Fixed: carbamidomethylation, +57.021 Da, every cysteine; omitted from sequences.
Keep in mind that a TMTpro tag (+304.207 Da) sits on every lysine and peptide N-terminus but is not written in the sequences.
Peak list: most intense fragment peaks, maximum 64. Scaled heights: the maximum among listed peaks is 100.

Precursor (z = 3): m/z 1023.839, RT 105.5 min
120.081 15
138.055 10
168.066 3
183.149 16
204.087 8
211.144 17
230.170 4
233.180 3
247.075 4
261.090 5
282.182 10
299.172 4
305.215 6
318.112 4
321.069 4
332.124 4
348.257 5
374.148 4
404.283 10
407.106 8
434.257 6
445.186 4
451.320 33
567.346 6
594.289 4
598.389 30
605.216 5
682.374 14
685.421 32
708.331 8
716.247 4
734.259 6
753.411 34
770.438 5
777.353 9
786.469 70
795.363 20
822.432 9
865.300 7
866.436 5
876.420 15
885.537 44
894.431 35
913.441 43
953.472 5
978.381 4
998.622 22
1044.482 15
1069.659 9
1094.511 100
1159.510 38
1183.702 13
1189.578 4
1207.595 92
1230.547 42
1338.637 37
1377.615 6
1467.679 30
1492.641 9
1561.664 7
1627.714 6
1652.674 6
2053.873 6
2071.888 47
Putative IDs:
1. ECNSVEALMECCVNALVTSFK (near certain, 99%)
Modifications: only the fixed ones; Chemical formula: C117[13C]14H215N29[15N]4O42S4; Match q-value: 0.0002; Protein match: Cullin-5 (Cul5, Q9JJ31); Position in protein: 254-274; Species: Rattus norvegicus; Precursor neutral mass: 3068.495 Da
Explained peaks:
  120.081 Imm-F
  261.090 internal ME
  299.172 internal NAL
  305.215 tag ion
  321.069 internal CC
  374.148 internal CVN
  434.257 b1
  445.186 internal CVNA
  451.320 y1
  594.289 b2
  598.389 y2
  685.421 y3
  708.331 b3
  777.353 b4-H2O
  786.469 y4
  795.363 b4
  866.436 y12 2+
  876.420 b5-H2O
  885.537 y5
  894.431 b5
  998.622 y6
  1069.659 y7
  1094.511 b7
  1183.702 y8
  1189.578 b8-H2O
  1207.595 b8
  1338.637 b9
  1467.679 b10
  1627.714 b11
  2053.873 b15-H2O
  2071.888 b15

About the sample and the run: Sample organism: Rattus norvegicus. Recorded for this sample: material: hippocampus; time: aged (70 weeks old at start); tmt mix: ethanol gavage and water gavage rats; fraction: 8. The enzyme used for digestion was trypsin. Instrument | Q Exactive HF.